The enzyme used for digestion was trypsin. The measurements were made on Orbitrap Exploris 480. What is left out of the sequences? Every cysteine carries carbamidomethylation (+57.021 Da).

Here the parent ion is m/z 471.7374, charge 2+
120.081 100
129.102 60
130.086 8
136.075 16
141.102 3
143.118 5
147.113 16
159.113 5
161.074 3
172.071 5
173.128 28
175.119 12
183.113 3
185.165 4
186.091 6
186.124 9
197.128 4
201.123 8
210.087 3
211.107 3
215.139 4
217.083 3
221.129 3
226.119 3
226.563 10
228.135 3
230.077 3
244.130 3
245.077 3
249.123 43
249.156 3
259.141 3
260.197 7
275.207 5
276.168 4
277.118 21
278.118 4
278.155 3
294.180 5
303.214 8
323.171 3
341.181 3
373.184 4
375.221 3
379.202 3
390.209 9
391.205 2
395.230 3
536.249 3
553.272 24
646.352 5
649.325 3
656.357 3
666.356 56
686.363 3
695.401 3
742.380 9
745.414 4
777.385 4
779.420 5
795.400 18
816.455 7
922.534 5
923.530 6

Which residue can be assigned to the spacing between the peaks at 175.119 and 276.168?
For a gap of 101.049, the match is threonine (T), with residue mass 101.048.

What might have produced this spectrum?
FELYNTR - confident, 99%

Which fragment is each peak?
imm F at 120.081, imm Y at 136.075, y1 at 175.119, a2 at 249.123, y2-NH3 at 259.141, y2 at 276.168, b2 at 277.118, y3-NH3 at 373.184, y4-NH3 at 536.249, b4 at 553.272, y5-NH3 at 649.325, y5 at 666.356, y6-H2O at 777.385, y6 at 795.400

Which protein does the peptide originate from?
Glycine--tRNA ligase beta subunit (glyS, H9UCQ5), residues 514 to 520.

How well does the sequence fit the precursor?
The error is -0.5 ppm, given a calculated m/z of 471.7376.